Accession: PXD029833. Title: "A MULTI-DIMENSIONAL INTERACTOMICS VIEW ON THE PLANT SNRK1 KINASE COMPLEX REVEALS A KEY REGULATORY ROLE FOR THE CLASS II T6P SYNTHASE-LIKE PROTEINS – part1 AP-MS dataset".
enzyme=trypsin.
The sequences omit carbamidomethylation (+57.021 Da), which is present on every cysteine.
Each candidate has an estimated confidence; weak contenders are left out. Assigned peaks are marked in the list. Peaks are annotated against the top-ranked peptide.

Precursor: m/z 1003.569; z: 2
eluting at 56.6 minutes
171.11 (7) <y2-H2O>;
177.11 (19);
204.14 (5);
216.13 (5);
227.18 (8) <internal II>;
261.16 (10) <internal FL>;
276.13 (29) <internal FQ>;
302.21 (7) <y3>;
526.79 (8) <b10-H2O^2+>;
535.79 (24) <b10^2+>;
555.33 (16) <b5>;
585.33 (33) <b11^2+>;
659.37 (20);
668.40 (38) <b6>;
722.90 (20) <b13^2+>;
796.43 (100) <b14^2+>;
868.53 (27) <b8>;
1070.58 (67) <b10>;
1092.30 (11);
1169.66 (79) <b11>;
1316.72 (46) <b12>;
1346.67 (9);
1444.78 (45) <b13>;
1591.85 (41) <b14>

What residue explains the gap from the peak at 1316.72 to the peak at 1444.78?
The match is glutamine (Q): gap 128.06, residue mass 128.06.

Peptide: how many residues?
A total of 18 residues.

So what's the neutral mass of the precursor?
2005.123 Da, i.e. (m/z − 1.00728) × 2.

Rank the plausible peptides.
1) RVEGIISLSDVFQFLLGL (very strong, 99%)

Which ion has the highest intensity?
Assignment for m/z 796.43: b14^2+, i.e. the first 14 residues (RVEGIISLSDVFQF), charge 2+.